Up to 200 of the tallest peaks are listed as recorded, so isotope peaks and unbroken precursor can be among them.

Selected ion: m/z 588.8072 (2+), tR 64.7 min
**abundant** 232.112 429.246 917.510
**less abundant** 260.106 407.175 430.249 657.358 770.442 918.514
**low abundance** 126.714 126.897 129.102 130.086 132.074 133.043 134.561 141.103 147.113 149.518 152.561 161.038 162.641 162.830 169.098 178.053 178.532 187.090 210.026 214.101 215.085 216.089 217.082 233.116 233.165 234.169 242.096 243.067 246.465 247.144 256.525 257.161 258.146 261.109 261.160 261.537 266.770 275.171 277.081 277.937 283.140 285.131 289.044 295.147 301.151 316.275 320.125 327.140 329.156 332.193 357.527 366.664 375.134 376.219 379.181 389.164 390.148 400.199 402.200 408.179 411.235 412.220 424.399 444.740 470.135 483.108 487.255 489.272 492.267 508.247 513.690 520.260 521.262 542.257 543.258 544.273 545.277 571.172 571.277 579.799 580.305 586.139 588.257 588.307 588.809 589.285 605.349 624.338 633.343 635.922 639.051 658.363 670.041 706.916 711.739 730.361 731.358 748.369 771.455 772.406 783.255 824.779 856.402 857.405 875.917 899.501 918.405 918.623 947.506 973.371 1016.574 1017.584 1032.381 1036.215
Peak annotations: 147.113 is y1, 275.171 is y2, 332.193 is y3, 429.246 is y4, 544.273 is y5, 657.358 is y6, 770.442 is y7, 917.510 is y8, 1016.574 is y9, 260.106 is b2, 407.175 is b3, 520.260 is b4, 633.343 is b5, 748.369 is b6, 129.102 is y1-H2O, 130.086 is y1-NH3, 257.161 is y2-H2O, 258.146 is y2-NH3, 411.235 is y4-H2O, 412.220 is y4-NH3, 899.501 is y8-H2O, 242.096 is b2-H2O, 389.164 is b3-H2O, 730.361 is b6-H2O, 133.043 is a1, 232.112 is a2, 379.181 is a3, 492.267 is a4, 605.349 is a5, 579.799 is p-H2O++, 588.809 is p++, 233.165 is int(FI-CO), 247.144 is int(VF), 261.160 is int(FI), 283.140 is int(PGQ), 489.272 is int(FILD), 233.116 is a2 isotope, 234.169 is int(FI-CO) isotope, 261.109 is b2 isotope, 408.179 is b3 isotope, 430.249 is y4 isotope, 521.262 is b4 isotope, 545.277 is y5 isotope, 580.305 is p-H2O++ isotope, 658.363 is y6 isotope, 731.358 is b6-H2O isotope, 918.514 is y8 isotope, 1017.584 is y9 isotope
Possible identities:
  C(cam)VFILDPGQK: 0.99
Molecular formula: C53H85N13O15S
Error: -0.9 ppm
Share of listed intensity explained: 86%
Bond coverage: 9 of 9
Source protein: Peroxiredoxin (cbdbA1669, A0A916KNC7)
Measured neutral mass: 1175.600 Da

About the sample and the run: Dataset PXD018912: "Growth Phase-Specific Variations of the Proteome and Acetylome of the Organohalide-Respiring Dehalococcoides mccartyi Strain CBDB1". Sample source (organism): Dehalococcoides mccartyi CBDB1. Recorded for this sample: strain: CBDB1; material: cells; medium: carbonate-buffered synthetic medium with acetate, hydrogen and 1,2,3-trichlorobenzene. The proteins underwent trypsin digestion.